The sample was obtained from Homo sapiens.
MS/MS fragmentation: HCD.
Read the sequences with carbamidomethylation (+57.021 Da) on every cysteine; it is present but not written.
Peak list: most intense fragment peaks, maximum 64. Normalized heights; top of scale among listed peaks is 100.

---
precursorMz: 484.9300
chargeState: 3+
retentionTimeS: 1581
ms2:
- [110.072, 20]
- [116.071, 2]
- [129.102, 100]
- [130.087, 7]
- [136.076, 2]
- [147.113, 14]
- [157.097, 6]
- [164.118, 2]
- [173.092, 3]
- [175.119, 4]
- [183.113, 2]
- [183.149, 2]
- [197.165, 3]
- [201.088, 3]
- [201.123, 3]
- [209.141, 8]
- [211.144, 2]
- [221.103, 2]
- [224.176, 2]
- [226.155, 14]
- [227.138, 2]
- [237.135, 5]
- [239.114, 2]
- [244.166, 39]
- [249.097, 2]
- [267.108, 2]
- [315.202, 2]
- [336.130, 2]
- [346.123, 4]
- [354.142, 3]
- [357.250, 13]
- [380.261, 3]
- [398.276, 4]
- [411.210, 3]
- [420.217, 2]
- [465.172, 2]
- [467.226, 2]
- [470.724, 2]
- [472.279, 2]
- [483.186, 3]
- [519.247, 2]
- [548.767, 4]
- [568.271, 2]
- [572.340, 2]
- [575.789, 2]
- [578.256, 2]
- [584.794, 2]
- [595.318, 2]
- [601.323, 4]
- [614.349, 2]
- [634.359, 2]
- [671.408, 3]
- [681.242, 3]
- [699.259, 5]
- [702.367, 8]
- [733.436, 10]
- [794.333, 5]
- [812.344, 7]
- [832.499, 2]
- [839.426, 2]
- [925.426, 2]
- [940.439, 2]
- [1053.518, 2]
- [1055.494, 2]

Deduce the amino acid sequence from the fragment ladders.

The precursor is at m/z 484.9300, its charge is 3+, and its neutral mass is 1451.768 Da.

Stepping through the y ions from the C-terminus, beginning from water plus a proton (19.018):
y1 147.113: +128.095 = K
y2 244.166: +97.053 = P
y3 357.250: +113.084 = L/I
y4 472.279: +115.029 = D
y5 601.323: +129.044 = E
y6 702.367: +101.044 = T
y7 839.426: +137.059 = H
y9 1055.494: +216.068 = a mass that would fit D + T, or E + S
From the final y ion to the full peptide (MH+): 397.28 = residues not identified by this step

b-ion series, N-terminus onward, starting at 1.007 (a proton):
b? 157.097: +156.090 = a mass that would fit R, or G + V
b? 398.276: +241.179 = a mass that would fit K + L/I
b? 614.349: +216.073 = a mass that would fit D + T, or E + S

So far the sequence reads <gap 156.090><gap 241.179><gap 216.073>HTEDLPK, with masses in place of the unread parts. Leu and Ile weigh the same, so both are written L.

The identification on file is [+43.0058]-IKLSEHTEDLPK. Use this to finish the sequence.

[+43.0058]-I weighs 156.090, for the gap of 156.090.
KL weighs 241.179, for the gap of 241.179.
SE weighs 216.075, for the gap of 216.073.
The peptide's calculated mass is 1451.762 Da.

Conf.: 99%
Fragment annotation:
110.072 immonium H
129.102 a1
130.087 y1-NH3
147.113 y1
157.097 b1
183.113 int(LS-H2O)
183.149 int(LP-CO)
201.123 int(LS)
211.144 int(LP)
221.103 int(HT-H2O)
226.155 y2-H2O
227.138 y2-NH3
239.114 int(HT)
244.166 y2
249.097 int(EH-H2O)
267.108 int(EH)
336.130 int(SEH-H2O)
346.123 int(TED)
354.142 int(SEH)
357.250 y3
380.261 b3-H2O
398.276 b3
411.210 y7-H2O(2+)
420.217 y7(2+)
467.226 int(LSEH)
472.279 y4
483.186 int(HTED)
519.247 y9-H2O(2+)
548.767 b9(2+)
575.789 y10-H2O(2+)
584.794 y10(2+)
601.323 y5
614.349 b5
702.367 y6
839.426 y7
1055.494 y9